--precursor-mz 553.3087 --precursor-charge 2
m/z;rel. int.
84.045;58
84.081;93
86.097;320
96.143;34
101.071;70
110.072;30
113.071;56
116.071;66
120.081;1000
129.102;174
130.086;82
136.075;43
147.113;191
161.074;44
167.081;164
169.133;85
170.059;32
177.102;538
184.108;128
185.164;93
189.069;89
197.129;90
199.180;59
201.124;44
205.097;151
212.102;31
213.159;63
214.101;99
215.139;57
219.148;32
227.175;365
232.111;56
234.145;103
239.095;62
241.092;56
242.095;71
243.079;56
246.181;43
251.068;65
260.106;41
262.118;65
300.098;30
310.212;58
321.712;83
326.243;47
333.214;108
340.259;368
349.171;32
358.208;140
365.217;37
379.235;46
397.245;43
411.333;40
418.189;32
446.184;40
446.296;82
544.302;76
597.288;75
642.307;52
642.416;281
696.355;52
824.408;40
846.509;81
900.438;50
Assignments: 120.081 (imm(F)) | 177.102 (int. GF-CO) | 86.097 (imm(L/I)) | 642.416 (y6+) | 147.113 (y1+) | 129.102 (y1-H2O+) | 205.097 (int. GF) | 333.214 (y3+) | 84.081 (imm(K-NH3)) | 185.164 (int. VL-CO) | 197.129 (int. PV) | 189.069 (int. MG) | 169.133 (int. PV-CO) | 321.712 (y6++) | 446.296 (y4+) | 130.086 (y1-NH3+) | 846.509 (y8+) | 544.302 (parent-H2O++) | 242.095 (b2-H2O+) | 101.071 (a1+) | 213.159 (int. VL) | 310.212 (int. PVL) | 84.045 (imm(Q-NH3)) | 232.111 (a2+) | 243.079 (b2-NH3+) | 642.307 (b6-H2O+) | 161.074 (int. MG-CO) | 201.124 (int. LS) | 397.245 (int. PVLS) | 246.181 (y2+) | 260.106 (b2+) | 446.184 (b4-H2O+) | 300.098 (b3-NH3+)
Best candidate: QMGFPVLSVK (99%)
Calculated monoisotopic mass: 1104.6002 Da
Precursor error: +2.4 ppm
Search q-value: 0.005

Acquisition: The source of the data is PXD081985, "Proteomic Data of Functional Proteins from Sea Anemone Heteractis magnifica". Conditions of this sample: organism: Heteractis magnifica; material: tentacle tissue. The peptides result from digestion with trypsin. Fragmentation was carried out by HCD, with Q Exactive as the instrument.